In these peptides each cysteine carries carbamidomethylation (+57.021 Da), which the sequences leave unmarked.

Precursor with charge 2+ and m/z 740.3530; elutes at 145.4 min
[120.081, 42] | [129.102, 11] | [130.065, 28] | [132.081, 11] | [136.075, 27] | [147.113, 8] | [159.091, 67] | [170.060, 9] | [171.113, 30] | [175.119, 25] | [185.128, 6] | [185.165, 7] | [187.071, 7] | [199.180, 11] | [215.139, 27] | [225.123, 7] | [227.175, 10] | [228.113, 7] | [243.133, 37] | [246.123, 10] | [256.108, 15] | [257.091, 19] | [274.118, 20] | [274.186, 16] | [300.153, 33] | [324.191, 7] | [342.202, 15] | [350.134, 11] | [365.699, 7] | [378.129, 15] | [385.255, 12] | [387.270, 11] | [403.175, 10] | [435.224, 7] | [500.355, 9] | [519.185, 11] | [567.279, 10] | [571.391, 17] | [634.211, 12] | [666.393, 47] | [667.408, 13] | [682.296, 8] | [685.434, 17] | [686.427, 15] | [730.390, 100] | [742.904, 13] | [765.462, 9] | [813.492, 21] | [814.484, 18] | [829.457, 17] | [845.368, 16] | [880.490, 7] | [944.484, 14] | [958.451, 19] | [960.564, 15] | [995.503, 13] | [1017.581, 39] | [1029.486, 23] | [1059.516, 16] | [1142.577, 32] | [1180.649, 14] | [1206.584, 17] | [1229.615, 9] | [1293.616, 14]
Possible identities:
  WSFDDVPM(ox)TPLR (confidence 0.99)
PTMs: oxidation on M8
Chemical formula: C67H98N16O20S
Theoretical neutral mass: 1478.6864 Da
Intensity explained: 44%
Backbone bonds with an ion: 8 of 11
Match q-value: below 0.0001
Order not shown by the fragments: P7-T9, P10-L11
Fragment assignments: y6 at 730.390, imm. W at 159.091, y6-CH4SO at 666.393, imm. F at 120.081, y10-CH4SO at 1142.577, y1 at 175.119, b2 at 274.118, y10 at 1206.584, y7 at 829.457, y9 at 1059.516, internal-FDD at 378.129, b2-H2O at 256.108, y11 at 1293.616, y8 at 944.484, y3 at 385.255, internal-SFD at 350.134, a2 at 246.123, b3-H2O at 403.175, y7-CH4SO at 765.462, y11-CH4SO at 1229.615, y6²⁺ at 365.699, y8-CH4SO at 880.490

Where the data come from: The sample material stems from Homo sapiens. Recorded for this sample: strain: SUM159; material: cancer cells; resistance: MZ1-resistant; extract: total proteome. Peptides were generated by digestion with trypsin. Fragmentation was carried out by HCD.